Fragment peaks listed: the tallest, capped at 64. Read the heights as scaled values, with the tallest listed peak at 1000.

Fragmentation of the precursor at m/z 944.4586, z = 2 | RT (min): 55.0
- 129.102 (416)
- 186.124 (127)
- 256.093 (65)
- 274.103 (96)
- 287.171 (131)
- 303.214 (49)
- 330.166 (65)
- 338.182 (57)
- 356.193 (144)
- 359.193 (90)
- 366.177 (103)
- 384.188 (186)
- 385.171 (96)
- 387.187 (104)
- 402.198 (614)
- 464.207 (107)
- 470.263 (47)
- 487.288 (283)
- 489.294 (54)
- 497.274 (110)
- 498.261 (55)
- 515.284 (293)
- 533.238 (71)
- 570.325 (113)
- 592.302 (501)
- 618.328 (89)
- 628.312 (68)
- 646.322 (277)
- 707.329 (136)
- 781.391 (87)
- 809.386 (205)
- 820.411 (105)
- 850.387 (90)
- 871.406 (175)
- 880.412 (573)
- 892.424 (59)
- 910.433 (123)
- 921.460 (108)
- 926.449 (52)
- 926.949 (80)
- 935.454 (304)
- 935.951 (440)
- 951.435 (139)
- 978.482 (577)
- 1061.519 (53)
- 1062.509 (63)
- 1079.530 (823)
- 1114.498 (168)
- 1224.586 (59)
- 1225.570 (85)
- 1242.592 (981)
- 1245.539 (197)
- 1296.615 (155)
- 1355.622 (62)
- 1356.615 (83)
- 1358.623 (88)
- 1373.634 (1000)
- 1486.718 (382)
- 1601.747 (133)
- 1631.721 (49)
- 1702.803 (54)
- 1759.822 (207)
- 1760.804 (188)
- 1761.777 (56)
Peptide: KGTDIMYTGTLDCWRK
Confidence in the match: high
Close rivals: n/a
Modifications: none
Monoisotopic mass: 1886.9019 Da
Precursor error: +0.4 ppm
Cleavages seen: 15 of 15
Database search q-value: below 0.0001
Protein's organism: Homo sapiens
Neutral mass: 1886.903 Da
Order taken from the database: none
Marked peaks:
303.214 y2 +RK
489.294 y3 +W
592.302 y4 +C
707.329 y5 +D
820.411 y6 +L
921.460 y7 +T
978.482 y8 +G
1079.530 y9 +T
1242.592 y10 +Y
1373.634 y11 +M
1486.718 y12 +I
1601.747 y13 +D
1702.803 y14 +T
1759.822 y15 +G
880.412 y15²⁺
186.124 b2 +KG
287.171 b3 +T
402.198 b4 +D
515.284 b5 +I
646.322 b6 +M
809.386 b7 +Y
910.433 b8 +T
1296.615 b12
871.406 b15²⁺ +CWR
129.102 y1-H2O
1061.519 y9-H2O
1062.509 y9-NH3
1224.586 y10-H2O
1225.570 y10-NH3
1355.622 y11-H2O
1356.615 y11-NH3
384.188 b4-H2O
385.171 b4-NH3
497.274 b5-H2O
628.312 b6-H2O
892.424 b8-H2O
487.288 a5
618.328 a6
781.391 a7
935.454 p-H2O²⁺
935.951 p-NH3²⁺
256.093 internal GTD-H2O
274.103 internal GTD
330.166 internal TDI
387.187 internal GTDI

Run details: The sample was taken from Homo sapiens. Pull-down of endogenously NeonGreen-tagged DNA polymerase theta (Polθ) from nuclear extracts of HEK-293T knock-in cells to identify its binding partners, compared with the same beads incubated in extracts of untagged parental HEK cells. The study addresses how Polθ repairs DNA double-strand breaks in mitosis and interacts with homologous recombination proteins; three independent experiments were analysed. Protein cleavage by trypsin. Acquisition: HCD on Orbitrap Exploris 480.